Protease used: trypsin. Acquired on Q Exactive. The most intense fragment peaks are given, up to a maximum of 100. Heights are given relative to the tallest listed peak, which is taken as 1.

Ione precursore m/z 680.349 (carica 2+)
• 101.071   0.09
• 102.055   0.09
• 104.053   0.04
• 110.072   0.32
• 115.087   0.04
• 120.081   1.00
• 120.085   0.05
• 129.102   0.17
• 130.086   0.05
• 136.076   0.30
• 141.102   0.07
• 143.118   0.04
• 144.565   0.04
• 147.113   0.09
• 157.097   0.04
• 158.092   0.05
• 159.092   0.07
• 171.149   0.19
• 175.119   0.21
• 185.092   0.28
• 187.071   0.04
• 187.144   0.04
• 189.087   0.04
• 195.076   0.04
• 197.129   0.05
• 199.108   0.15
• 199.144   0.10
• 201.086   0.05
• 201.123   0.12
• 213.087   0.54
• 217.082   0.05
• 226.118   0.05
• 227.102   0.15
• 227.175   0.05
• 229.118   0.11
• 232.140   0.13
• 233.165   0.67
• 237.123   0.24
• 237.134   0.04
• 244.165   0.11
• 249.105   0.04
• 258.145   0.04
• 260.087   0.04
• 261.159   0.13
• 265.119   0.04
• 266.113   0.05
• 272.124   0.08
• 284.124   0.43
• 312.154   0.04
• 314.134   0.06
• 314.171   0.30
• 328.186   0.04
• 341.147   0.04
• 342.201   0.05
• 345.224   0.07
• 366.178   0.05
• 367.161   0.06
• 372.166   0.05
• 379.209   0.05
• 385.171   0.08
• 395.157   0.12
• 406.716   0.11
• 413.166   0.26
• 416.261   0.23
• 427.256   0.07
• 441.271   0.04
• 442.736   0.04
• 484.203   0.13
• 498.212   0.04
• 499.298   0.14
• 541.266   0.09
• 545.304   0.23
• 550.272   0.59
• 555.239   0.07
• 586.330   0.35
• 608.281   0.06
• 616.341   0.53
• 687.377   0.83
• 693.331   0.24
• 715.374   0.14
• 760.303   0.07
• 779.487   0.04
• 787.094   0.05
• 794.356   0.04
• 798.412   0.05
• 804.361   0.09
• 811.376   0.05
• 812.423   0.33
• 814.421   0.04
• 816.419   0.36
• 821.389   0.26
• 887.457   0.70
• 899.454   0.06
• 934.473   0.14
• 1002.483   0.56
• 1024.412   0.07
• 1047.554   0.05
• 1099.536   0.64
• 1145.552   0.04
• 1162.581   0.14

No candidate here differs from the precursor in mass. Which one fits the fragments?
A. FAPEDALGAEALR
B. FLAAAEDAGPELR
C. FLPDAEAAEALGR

C: FLPDAEAAEALGR.

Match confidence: high
Annotation: 102.055 = imm. E, 120.081 = imm. F, 158.092 = y1-NH3, 175.119 = y1, 185.092 = internal PD-CO, 187.071 = internal DA, 201.086 = internal AE, 213.087 = internal PD, 232.140 = y2, 233.165 = a2, 261.159 = b2, 272.124 = internal AEA, 284.124 = internal PDA, 345.224 = y3, 413.166 = internal PDAE, 416.261 = y4, 484.203 = internal PDAEA, 541.266 = y11-H2O++, 545.304 = y5, 550.272 = y11++, 555.239 = internal PDAEAA, 616.341 = y6, 687.377 = y7, 798.412 = y8-H2O, 816.419 = y8, 887.457 = y9, 1002.483 = y10, 1099.536 = y11
Further peaks fit a co-eluting peptide: VVDLLQGQEGFR, charge 2, m/z 680.86; its peaks: 199.144 = b2, 314.171 = b3, 379.209 = y3, 427.256 = b4, 693.331 = y6, 821.389 = y7, 934.473 = y8, 1047.554 = y9, 1162.581 = y10